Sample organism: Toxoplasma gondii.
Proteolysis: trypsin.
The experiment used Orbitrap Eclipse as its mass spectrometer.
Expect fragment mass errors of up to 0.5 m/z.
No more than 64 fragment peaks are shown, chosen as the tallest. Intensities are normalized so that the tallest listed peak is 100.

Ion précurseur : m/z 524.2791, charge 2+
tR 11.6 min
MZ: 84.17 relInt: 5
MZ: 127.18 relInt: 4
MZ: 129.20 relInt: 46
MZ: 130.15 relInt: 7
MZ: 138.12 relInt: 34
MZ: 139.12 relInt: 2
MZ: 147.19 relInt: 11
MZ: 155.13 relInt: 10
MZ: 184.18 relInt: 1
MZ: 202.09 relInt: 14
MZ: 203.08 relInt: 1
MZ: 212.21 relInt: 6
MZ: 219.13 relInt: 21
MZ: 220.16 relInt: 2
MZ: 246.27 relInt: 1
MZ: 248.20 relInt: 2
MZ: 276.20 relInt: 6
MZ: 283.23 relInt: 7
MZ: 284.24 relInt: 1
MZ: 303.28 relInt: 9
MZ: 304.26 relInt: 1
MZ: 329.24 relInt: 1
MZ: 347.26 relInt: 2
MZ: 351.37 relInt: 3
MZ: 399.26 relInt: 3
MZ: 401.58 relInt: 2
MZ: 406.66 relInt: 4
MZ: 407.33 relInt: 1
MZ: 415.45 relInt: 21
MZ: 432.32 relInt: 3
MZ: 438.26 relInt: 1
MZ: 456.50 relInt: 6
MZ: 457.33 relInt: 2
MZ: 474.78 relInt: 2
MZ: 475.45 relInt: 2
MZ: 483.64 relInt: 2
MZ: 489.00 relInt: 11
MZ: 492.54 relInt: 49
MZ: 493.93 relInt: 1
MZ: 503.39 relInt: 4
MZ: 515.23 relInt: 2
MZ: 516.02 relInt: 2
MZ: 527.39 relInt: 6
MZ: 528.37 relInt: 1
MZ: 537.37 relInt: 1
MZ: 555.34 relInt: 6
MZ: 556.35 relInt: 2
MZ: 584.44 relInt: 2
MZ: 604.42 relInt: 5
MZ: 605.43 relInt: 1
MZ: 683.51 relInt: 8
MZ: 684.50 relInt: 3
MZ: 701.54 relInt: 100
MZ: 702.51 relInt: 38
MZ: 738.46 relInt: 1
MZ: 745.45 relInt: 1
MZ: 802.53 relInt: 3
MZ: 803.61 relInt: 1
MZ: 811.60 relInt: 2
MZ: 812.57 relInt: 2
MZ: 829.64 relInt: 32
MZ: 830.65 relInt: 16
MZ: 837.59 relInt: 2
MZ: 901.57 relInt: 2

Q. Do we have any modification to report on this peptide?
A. Yes, as follows: oxidation on M2.

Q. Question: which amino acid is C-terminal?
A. Lysine, symbol K.

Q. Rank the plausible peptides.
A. AM(+15.99)KPTAEGVK (confidence 99%)

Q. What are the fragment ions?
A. 129.20 y1-H2O | 147.19 y1 | 202.09 b2-NH3 | 219.13 b2 | 246.27 y2 | 303.28 y3 | 347.26 b3 | 351.37 y7 2+ | 415.45 y8 2+ | 432.32 y4 | 489.00 y9 2+ | 503.39 y5 | 527.39 b5-H2O | 604.42 y6 | 605.43 y6 M+1 | 683.51 y7-H2O | 701.54 y7 | 702.51 y7 M+1 | 745.45 b7 | 802.53 b8 | 803.61 b8 M+1 | 811.60 y8-H2O | 829.64 y8 | 830.65 y8 M+1 | 901.57 b9